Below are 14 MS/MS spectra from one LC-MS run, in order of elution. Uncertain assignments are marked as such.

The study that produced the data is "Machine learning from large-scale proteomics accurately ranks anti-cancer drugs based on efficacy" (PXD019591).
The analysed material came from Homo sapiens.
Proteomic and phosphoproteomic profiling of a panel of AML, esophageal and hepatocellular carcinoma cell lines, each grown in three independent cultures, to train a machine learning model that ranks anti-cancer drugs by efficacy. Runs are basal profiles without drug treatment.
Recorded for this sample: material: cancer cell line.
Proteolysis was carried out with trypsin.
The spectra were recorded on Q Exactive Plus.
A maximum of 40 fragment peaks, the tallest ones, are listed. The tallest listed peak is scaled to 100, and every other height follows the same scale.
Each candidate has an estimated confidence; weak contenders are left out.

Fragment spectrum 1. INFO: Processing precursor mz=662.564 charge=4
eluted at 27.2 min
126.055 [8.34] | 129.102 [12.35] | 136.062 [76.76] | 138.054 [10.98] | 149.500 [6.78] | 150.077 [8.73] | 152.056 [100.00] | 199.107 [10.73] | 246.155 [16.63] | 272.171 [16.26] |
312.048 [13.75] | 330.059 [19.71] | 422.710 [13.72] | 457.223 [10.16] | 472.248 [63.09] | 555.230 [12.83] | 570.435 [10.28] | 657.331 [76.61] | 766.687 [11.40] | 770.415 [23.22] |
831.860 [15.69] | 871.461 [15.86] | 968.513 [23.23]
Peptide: QKSSPVNNHHS[Phospho]PGQTPTLGQPEAR
Estimated confidence: 35%
Runners-up: QKSS[Phospho]PVNNHHSPGQTPTLGQPEAR (prob. 30%); QKSSPVNNHHSPGQT[Phospho]PTLGQPEAR (prob. 15%); QKS[Phospho]SPVNNHHSPGQTPTLGQPEAR (prob. 5%)
Assignments (best match): 246.155 -> y2, 472.248 -> y4, 657.331 -> y6, 770.415 -> y7, 871.461 -> y8, 968.513 -> y9, 831.860 -> b15-NH3^2+, 199.107 -> internal TP

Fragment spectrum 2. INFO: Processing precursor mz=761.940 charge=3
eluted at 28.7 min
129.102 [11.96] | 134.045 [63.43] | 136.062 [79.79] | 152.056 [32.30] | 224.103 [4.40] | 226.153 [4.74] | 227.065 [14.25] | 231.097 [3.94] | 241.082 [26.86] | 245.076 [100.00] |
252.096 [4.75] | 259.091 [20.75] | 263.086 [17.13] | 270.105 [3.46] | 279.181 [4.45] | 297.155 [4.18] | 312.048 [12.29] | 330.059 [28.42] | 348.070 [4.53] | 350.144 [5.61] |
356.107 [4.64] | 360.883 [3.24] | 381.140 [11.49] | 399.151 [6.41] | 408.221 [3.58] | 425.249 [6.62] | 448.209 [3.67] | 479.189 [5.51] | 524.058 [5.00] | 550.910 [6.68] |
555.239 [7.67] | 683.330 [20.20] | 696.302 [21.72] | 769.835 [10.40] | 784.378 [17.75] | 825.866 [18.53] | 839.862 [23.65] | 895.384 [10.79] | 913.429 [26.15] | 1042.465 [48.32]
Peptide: KPAQEETEETS[Phospho]SQES[Phospho]AEED
Estimated confidence: 25%
Runners-up: KPAQEETEETSS[Phospho]QES[Phospho]AEED (prob. 20%); KPAQEETEETS[Phospho]S[Phospho]QESAEED (prob. 15%); KPAQEETEET[Phospho]SSQES[Phospho]AEED (prob. 10%)
Assignments (best match): 134.045 -> y1, 263.086 -> y2, 226.153 -> b2, 425.249 -> b4, 683.330 -> b6, 784.378 -> b7, 913.429 -> b8, 1042.465 -> b9, 245.076 -> y2-H2O, 279.181 -> b3-H2O, 408.221 -> b4-NH3, 448.209 -> b8-H2O^2+, 231.097 -> internal ET, 241.082 -> internal EE-H2O, 259.091 -> internal EE, 297.155 -> internal PAQ, 555.239 -> internal PAQEE

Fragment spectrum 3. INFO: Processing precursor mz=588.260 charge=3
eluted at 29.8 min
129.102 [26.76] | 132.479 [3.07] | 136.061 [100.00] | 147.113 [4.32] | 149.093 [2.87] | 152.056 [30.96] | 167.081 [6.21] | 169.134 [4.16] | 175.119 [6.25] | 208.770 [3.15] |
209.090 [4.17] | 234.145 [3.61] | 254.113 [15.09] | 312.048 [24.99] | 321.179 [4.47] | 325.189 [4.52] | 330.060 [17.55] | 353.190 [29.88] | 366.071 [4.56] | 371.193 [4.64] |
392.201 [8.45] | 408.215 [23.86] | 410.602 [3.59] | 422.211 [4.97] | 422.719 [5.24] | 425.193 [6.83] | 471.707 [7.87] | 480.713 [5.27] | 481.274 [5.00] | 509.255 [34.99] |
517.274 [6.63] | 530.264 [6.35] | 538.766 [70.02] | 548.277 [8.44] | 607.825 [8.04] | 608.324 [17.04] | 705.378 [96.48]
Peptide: S[Phospho]PSVS[Phospho]PSKQPVSTSSK
Estimated confidence: 80%
Runners-up: S[Phospho]PSVSPS[Phospho]KQPVSTSSK (prob. 10%)
Protein: Syndetin (VPS50, Q96JG6)
Assignments (best match): 147.113 -> y1, 234.145 -> y2, 321.179 -> y3, 509.255 -> y5, 608.324 -> y6, 705.378 -> y7, 353.190 -> y7^2+, 481.274 -> y9^2+, 129.102 -> y1-H2O, 408.215 -> y8-H2O^2+, 607.825 -> y12-H3PO4^2+, 167.081 -> b2-H3PO4, 254.113 -> b3-H3PO4, 480.713 -> b9-H3PO4^2+, 325.189 -> internal QPV

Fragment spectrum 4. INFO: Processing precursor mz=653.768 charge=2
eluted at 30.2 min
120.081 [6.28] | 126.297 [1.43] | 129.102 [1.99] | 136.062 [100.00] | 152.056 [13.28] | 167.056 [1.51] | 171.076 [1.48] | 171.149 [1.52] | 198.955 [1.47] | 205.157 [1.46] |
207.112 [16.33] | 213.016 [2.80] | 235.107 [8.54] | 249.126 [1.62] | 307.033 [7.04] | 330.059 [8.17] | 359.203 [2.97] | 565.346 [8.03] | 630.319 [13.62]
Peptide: SFTSSS[Phospho]PSSPSR
Estimated confidence: 40%
Runners-up: SFTS[Phospho]SSPSSPSR (prob. 20%); SFTSS[Phospho]SPSSPSR (prob. 15%); SFT[Phospho]SSSPSSPSR (prob. 10%)
Protein: Sorbin and SH3 domain-containing protein 2 (SORBS2, O94875)
Assignments (best match): 359.203 -> y3, 630.319 -> y6, 235.107 -> b2, 207.112 -> a2, 120.081 -> immonium F

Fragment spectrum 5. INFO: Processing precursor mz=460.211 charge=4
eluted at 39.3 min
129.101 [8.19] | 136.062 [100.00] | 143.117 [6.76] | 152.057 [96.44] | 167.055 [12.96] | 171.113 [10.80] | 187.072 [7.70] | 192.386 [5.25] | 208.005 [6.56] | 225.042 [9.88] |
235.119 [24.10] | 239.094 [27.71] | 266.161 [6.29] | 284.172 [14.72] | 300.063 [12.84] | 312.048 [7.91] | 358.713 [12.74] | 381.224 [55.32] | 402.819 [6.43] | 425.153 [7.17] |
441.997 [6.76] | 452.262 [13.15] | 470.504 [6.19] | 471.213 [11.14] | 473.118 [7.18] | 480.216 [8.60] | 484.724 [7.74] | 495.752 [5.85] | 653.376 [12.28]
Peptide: TRS[Phospho]PS[Phospho]PTLGESLAPHK
Estimated confidence: 30%
Runners-up: TRS[Phospho]PSPTLGES[Phospho]LAPHK (prob. 15%); TRSPS[Phospho]PTLGES[Phospho]LAPHK (prob. 10%); TRS[Phospho]PSPT[Phospho]LGESLAPHK (prob. 10%)
Assignments (best match): 284.172 -> y2, 381.224 -> y3, 452.262 -> y4, 425.153 -> b3, 129.101 -> y1-H2O, 266.161 -> y2-H2O, 480.216 -> b9-H3PO4^2+

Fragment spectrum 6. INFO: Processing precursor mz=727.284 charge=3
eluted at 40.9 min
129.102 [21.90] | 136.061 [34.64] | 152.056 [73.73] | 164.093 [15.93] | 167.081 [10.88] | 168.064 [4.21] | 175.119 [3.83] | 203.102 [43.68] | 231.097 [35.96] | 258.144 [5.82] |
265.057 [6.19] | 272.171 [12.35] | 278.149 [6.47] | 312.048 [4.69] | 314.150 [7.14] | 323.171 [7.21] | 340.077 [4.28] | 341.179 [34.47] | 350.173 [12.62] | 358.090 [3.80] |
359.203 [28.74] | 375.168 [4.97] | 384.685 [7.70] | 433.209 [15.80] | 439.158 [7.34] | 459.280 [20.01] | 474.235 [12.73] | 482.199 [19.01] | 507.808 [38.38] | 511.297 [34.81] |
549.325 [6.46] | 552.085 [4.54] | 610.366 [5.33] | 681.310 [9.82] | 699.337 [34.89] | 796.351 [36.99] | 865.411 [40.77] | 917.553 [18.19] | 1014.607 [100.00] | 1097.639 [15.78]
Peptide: TEMDKS[Phospho]PFNSPS[Phospho]PQDSPR
Estimated confidence: 50%
Runners-up: TEMDKSPFNS[Phospho]PS[Phospho]PQDSPR (prob. 35%)
Protein: Nuclear factor 1 C-type (NFIC, P08651)
Assignments (best match): 175.119 -> y1, 272.171 -> y2, 359.203 -> y3, 474.235 -> y4, 699.337 -> y6, 350.173 -> y6^2+, 482.199 -> y8^2+, 231.097 -> b2, 384.685 -> y7-H3PO4^2+, 865.411 -> y8-H3PO4, 433.209 -> y8-H3PO4^2+, 203.102 -> a2, 375.168 -> internal MDK

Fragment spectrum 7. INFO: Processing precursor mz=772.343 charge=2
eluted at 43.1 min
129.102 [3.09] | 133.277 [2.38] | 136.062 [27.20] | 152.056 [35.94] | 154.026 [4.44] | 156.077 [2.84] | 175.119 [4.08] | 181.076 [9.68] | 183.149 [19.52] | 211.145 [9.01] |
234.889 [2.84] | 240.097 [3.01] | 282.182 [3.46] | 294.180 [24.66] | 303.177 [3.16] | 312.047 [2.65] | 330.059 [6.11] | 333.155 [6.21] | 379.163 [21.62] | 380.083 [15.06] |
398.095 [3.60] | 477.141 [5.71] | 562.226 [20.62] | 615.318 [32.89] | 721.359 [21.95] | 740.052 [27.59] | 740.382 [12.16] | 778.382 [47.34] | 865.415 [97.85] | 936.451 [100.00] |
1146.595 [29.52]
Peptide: EST[Phospho]PLASGPSSFQR
Estimated confidence: 90%
Runners-up: ES[Phospho]TPLASGPSSFQR (prob. 10%)
Modifications: phosphorylation on T3; Protein: Smoothelin (SMTN, P53814); Residues the ladder does not order: E1-T3, P4-L5, P9-F12
Assignments (best match): 175.119 -> y1, 303.177 -> y2, 721.359 -> y6, 778.382 -> y7, 865.415 -> y8, 936.451 -> y9, 1146.595 -> y11, 398.095 -> b3, 615.318 -> y12-H3PO4^2+, 380.083 -> b3-H2O, 477.141 -> b4-H2O, 183.149 -> internal PL-CO, 211.145 -> internal PL, 282.182 -> internal PLA

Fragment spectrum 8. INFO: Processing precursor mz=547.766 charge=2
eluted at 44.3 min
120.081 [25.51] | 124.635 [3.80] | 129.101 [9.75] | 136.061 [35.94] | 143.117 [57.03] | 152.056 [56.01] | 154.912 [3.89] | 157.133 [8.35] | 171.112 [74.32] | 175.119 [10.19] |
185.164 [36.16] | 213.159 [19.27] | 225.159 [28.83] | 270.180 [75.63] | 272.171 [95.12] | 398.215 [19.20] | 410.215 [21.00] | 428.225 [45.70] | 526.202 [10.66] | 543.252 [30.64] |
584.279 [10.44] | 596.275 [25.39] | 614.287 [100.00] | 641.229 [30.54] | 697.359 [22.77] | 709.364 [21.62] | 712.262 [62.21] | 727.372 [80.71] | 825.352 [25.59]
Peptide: GLVLADSS[Phospho]PR
Estimated confidence: 95%
Runners-up: GLVLADS[Phospho]SPR (prob. 5%)
Modifications: phosphorylation on S8; Protein: Junctional cadherin 5-associated protein (JCAD, Q9P266); Residues the ladder does not order: G1-L2, S7-S8
Assignments (best match): 175.119 -> y1, 272.171 -> y2, 526.202 -> y4, 641.229 -> y5, 712.262 -> y6, 825.352 -> y7, 171.112 -> b2, 270.180 -> b3, 428.225 -> y4-H3PO4, 543.252 -> y5-H3PO4, 614.287 -> y6-H3PO4, 727.372 -> y7-H3PO4, 143.117 -> a2, 185.164 -> internal LV-CO, 213.159 -> internal LV

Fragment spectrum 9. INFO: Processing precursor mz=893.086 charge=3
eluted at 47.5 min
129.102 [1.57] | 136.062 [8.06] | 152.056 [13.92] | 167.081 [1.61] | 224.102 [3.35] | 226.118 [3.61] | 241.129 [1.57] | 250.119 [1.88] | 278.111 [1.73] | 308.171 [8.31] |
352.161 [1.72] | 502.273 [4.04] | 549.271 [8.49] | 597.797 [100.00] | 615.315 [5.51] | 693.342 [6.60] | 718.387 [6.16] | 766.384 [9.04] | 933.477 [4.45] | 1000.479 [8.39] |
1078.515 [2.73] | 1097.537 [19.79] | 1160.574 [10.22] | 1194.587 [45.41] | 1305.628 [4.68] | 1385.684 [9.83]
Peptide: LGHPEALSAGTGS[Phospho]PQPPSFTYAQQR
Estimated confidence: 75%
Runners-up: LGHPEALSAGT[Phospho]GSPQPPSFTYAQQR (prob. 10%)
Protein: Zyxin (ZYX, Q15942)
Assignments (best match): 502.273 -> y4, 766.384 -> y6, 1000.479 -> y8, 1097.537 -> y9, 549.271 -> y9^2+, 1194.587 -> y10, 597.797 -> y10^2+, 308.171 -> b3, 718.387 -> b7, 933.477 -> b10, 1305.628 -> y11-NH3, 1160.574 -> b13-H3PO4, 1385.684 -> b15-H3PO4, 693.342 -> b15-H3PO4^2+, 226.118 -> internal PQ

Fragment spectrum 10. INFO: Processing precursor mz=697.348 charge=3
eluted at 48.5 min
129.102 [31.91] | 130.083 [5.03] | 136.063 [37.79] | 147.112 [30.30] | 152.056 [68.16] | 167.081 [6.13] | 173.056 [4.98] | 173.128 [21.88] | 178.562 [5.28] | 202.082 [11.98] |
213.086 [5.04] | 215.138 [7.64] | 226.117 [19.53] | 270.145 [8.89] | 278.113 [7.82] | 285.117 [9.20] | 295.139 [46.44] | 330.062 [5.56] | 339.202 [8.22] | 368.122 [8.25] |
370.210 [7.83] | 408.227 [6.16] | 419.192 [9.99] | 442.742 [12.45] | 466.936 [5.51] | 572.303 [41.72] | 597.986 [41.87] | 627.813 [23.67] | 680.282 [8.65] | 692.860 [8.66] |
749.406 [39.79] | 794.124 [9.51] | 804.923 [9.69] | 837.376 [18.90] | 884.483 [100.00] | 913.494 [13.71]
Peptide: SLS[Phospho]PQLLQQMPSKPEGAAK
Estimated confidence: 55%
Runners-up: S[Phospho]LSPQLLQQMPSKPEGAAK (prob. 35%)
Protein: SH3 and multiple ankyrin repeat domains protein 2 (SHANK2, Q9UPX8)
Assignments (best match): 147.112 -> y1, 572.303 -> y6, 884.483 -> y9, 442.742 -> y9^2+, 692.860 -> y13^2+, 749.406 -> y14^2+, 368.122 -> b3, 129.102 -> y1-H2O, 627.813 -> y12-NH3^2+, 804.923 -> y15-NH3^2+, 270.145 -> b3-H3PO4, 173.128 -> a2, 226.117 -> internal PQ, 339.202 -> internal PQL, 370.210 -> internal LQQ

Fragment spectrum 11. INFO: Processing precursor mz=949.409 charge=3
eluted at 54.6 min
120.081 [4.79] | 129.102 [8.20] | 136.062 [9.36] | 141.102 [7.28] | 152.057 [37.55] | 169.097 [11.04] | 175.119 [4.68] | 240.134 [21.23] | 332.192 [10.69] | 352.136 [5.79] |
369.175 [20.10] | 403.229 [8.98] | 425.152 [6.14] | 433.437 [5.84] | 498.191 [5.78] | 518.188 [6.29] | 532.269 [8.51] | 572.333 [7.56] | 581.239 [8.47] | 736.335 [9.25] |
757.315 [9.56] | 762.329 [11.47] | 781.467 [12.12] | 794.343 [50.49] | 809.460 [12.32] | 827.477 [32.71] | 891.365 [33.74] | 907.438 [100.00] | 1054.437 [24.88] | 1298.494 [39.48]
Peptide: RS[Phospho]TGVVNIPAAEC[Carbamidomethyl]LDEYEDDEAGQK
Estimated confidence: 60%
Runners-up: RST[Phospho]GVVNIPAAEC[Carbamidomethyl]LDEYEDDEAGQK (prob. 30%)
Protein: PRKC apoptosis WT1 regulator protein (PAWR, Q96IZ0)
Assignments (best match): 332.192 -> y3, 403.229 -> y4, 532.269 -> y5, 762.329 -> y7, 891.365 -> y8, 1054.437 -> y9, 1298.494 -> y11, 425.152 -> b3, 581.239 -> b5, 794.343 -> b7, 907.438 -> b8, 129.102 -> y1-H2O, 809.460 -> b8-H3PO4, 141.102 -> internal PA-CO, 169.097 -> internal PA, 240.134 -> internal PAA, 369.175 -> internal PAAE, 518.188 -> internal EC[Carbamidomethyl]LD

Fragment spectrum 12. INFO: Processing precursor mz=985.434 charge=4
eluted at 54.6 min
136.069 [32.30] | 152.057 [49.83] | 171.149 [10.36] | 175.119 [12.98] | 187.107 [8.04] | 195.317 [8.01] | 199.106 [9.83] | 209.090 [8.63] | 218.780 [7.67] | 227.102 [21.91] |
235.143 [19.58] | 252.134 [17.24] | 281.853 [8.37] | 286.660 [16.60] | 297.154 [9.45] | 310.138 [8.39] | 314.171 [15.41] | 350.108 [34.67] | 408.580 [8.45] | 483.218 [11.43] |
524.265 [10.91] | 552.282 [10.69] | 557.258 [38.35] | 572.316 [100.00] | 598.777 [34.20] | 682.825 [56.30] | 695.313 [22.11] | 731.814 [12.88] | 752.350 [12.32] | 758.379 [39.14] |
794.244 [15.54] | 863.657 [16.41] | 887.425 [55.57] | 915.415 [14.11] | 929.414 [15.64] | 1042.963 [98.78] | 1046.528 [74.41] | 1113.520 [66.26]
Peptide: YVEPPEM[Oxidation]IGPMRPEQFSDEVEPAT[Phospho]PEEGEPATQR
Estimated confidence: 30%
Runners-up: YVEPPEMIGPM[Oxidation]RPEQFSDEVEPAT[Phospho]PEEGEPATQR (prob. 30%)
Assignments (best match): 175.119 -> y1, 572.316 -> y5, 286.660 -> y5^2+, 758.379 -> y7, 887.425 -> y8, 1113.520 -> y10, 557.258 -> y10^2+, 731.814 -> y13^2+, 598.777 -> y11-H3PO4^2+, 682.825 -> y13-H3PO4^2+, 235.143 -> a2, 199.106 -> internal EP-CO, 209.090 -> internal EP-H2O, 227.102 -> internal EP, 350.108 -> internal PAT[Phospho]

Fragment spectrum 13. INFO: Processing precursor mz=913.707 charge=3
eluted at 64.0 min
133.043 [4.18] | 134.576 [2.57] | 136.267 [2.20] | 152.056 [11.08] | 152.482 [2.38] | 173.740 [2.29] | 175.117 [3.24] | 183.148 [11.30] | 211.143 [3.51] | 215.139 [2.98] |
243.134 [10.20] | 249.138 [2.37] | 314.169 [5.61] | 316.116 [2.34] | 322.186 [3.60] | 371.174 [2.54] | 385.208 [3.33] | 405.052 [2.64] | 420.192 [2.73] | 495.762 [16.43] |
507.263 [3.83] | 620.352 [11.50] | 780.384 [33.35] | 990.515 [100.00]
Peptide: LEAAGS[Phospho]FNSDDDAESC[Carbamidomethyl]PIC[Carbamidomethyl]LNAFR
Estimated confidence: 30%
Runners-up: LEAAGSFNSDDDAES[Phospho]C[Carbamidomethyl]PIC[Carbamidomethyl]LNAFR (prob. 30%); LEAAGSFNS[Phospho]DDDAESC[Carbamidomethyl]PIC[Carbamidomethyl]LNAFR (prob. 25%)
Protein: PHD and RING finger domain-containing protein 1 (PHRF1, Q9P1Y6)
Assignments (best match): 175.117 -> y1, 322.186 -> y2, 507.263 -> y4, 620.352 -> y5, 780.384 -> y6, 990.515 -> y8, 495.762 -> y8^2+, 243.134 -> b2, 314.169 -> b3, 385.208 -> b4, 215.139 -> a2, 183.148 -> internal PI-CO, 211.143 -> internal PI, 371.174 -> internal C[Carbamidomethyl]PI, 133.043 -> immonium C(cam)

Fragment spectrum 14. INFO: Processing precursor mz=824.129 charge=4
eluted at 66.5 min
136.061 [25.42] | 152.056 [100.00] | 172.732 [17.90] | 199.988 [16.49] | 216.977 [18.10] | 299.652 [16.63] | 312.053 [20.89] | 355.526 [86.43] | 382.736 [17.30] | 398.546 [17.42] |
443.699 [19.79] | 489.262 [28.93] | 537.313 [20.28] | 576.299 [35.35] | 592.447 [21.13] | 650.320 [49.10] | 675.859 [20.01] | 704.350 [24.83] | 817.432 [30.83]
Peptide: HSVTAAT[Phospho]PPPS[Phospho]PTSGESGDLLSNLLQSPSSAK
Estimated confidence: 20%
Runners-up: HSVTAAT[Phospho]PPPSPTSGESGDLLS[Phospho]NLLQSPSSAK (prob. 5%); HS[Phospho]VTAATPPPS[Phospho]PTSGESGDLLSNLLQSPSSAK (prob. 5%)
Assignments (best match): 489.262 -> y5, 576.299 -> y6, 704.350 -> y7, 817.432 -> y8, 650.320 -> b7-H3PO4